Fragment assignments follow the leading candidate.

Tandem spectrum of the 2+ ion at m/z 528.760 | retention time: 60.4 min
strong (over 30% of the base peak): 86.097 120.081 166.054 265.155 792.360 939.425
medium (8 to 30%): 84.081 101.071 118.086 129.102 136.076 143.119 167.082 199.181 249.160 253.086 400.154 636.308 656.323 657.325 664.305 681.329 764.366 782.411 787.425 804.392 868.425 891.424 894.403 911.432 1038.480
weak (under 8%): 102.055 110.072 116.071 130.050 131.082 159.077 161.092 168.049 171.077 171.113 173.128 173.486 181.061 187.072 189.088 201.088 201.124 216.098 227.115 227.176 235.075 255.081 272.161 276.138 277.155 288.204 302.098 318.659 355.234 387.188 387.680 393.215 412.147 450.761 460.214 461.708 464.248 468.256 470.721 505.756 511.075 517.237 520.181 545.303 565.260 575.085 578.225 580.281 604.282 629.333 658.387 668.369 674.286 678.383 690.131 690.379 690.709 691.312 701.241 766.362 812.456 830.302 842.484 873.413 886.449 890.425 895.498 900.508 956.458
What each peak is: 118.09 y_1+ +V, 265.16 y_2+ +F, 393.22 y_3+ +Q, 868.43 y_7+, 189.09 b_2+ +TS, 460.21 b_4+ +DR, 517.24 b_5+ +G, 664.31 b_6+ +F, 792.36 b_7+ +Q, 939.43 b_8+ +F, 580.28 y_5-NH3+, 171.08 b_2-H2O+, 387.68 b_7-H2O++, 461.71 b_8-NH3++, 161.09 a_2+, 636.31 a_6+, 764.37 a_7+, 911.43 a_8+, 101.07 imm Q, 120.08 imm F
Assignment: TSDRGFQFV (0.99)
Intensity explained: 43%; Cleavages seen: 6 of 8; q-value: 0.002; Protein's organism: Homo sapiens
Further peaks fit a co-eluting peptide: LLQDGEFSM[+15.9949], charge 2, m/z 528.24; its peaks: 166.05 y_1+, 227.18 b_2+, 253.09 y_2+, 355.23 b_3+, 400.15 y_3+, 656.32 b_6+, 701.24 y_6+, 890.43 b_8+

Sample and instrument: This one is from Homo sapiens. Sample details: run type: fraction series; strain: SK-N-MC expressing HLA-A*02:01; material: cells; health: Ewing sarcoma; treatment: untreated; extract: HLA class I peptides (bb7.2 immunoprecipitation); fraction: 2. Peptides analyzed as is, no protease digest. What were the spectra measured on? Orbitrap Fusion.